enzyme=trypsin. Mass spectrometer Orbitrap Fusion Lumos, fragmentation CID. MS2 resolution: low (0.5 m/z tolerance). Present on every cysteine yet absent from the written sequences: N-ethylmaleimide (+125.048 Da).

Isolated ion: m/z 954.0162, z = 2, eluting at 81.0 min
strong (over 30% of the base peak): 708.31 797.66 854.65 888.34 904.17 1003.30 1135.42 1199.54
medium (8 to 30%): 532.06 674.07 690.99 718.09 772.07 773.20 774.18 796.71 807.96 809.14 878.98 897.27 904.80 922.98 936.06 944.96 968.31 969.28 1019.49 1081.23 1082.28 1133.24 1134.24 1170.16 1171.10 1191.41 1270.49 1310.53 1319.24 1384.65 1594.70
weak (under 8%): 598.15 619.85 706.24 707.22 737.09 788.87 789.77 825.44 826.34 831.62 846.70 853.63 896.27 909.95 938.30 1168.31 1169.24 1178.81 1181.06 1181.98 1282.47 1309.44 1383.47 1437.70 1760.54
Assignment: VVNPLGQPVDGLGELNTGK
Confidence: near certain
Modified residues: none; Elemental formula: C83H139N23O28; Calculated monoisotopic mass: 1906.0160 Da; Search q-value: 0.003; Precursor neutral mass: 1906.018 Da
Ions assigned: 708.31 -> b7; 788.87 -> y16-18(2+); 797.66 -> y16(2+); 854.65 -> y17(2+); 888.34 -> y9; 904.17 -> y18(2+); 944.96 -> precursor-18(2+); 1003.30 -> y10; 1019.49 -> b10; 1199.54 -> y12; 1310.53 -> y13-17; 1384.65 -> y14; 1594.70 -> y16